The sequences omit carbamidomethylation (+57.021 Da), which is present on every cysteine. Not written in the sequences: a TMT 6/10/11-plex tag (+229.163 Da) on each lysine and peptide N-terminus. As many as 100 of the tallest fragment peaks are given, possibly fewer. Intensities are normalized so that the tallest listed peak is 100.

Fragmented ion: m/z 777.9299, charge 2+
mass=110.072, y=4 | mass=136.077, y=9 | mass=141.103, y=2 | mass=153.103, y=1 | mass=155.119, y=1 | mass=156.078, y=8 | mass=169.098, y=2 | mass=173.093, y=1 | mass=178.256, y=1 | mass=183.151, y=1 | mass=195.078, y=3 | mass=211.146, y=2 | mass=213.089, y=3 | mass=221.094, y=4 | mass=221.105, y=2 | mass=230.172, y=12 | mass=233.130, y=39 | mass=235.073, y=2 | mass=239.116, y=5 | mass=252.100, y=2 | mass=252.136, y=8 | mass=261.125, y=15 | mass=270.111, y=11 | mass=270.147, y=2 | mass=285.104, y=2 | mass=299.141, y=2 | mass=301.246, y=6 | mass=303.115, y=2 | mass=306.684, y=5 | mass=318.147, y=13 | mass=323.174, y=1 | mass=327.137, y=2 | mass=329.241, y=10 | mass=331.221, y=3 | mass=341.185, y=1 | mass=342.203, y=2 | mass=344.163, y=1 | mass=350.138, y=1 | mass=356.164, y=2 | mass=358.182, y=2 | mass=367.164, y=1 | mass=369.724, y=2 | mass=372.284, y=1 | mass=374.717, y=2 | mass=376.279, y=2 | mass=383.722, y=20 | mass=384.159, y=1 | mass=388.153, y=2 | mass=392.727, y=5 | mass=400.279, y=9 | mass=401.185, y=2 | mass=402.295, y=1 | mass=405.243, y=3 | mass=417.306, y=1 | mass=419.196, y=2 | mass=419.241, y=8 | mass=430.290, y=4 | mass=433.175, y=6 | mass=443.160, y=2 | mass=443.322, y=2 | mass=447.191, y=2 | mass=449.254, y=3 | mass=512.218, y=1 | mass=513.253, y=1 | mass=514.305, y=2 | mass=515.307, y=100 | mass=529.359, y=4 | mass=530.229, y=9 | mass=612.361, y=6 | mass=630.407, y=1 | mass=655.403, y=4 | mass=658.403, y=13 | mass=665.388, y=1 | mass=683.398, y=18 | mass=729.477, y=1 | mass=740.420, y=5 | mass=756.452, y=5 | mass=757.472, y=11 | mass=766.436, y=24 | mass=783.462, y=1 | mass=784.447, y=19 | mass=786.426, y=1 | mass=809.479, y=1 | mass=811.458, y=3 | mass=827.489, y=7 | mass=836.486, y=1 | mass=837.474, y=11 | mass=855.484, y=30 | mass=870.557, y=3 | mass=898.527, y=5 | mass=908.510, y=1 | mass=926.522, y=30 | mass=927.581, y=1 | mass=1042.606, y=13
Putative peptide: TVVEVIGDPLM[Oxidation]H [90%]
Mods: oxidation on M11
Calculated monoisotopic mass: 1553.8326 Da
Share of listed intensity explained: 16%
Cleavages seen: 10 of 11
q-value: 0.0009
From protein: Chemotaxis protein CheA (Dhaf_4155, B8FTS1)
Position in protein: 444-455
Protein's organism: Desulfitobacterium hafniense
Termini: one end was not made by the enzyme
Explained peaks: 110.072 [imm. H], 156.078 [y1], 230.172 [cleaved tag], 239.116 [y2-CH4SO], 285.104 [y2-H2O], 303.115 [y2], 331.221 [b1], 402.295 [a2], 430.290 [b2], 449.254 [y4-CH4SO], 513.253 [y4], 529.359 [b3], 630.407 [a4], 658.403 [b4], 729.477 [a5], 757.472 [b5], 870.557 [b6], 927.581 [b7], 1042.606 [b8]

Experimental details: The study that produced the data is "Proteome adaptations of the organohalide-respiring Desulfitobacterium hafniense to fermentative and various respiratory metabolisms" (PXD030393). This sample is of Desulfitobacterium hafniense DCB-2 origin. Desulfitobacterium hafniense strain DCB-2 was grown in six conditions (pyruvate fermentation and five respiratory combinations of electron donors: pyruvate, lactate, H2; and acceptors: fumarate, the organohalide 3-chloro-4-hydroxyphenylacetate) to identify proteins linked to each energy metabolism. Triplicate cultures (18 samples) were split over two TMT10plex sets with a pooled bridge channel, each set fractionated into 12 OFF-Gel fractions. Conditions of this sample: strain: DCB-2; material: cells; extract: OFF-Gel peptide fraction; fraction: 01. The peptides result from digestion with trypsin. Instrument and fragmentation method: Orbitrap Fusion Lumos, HCD.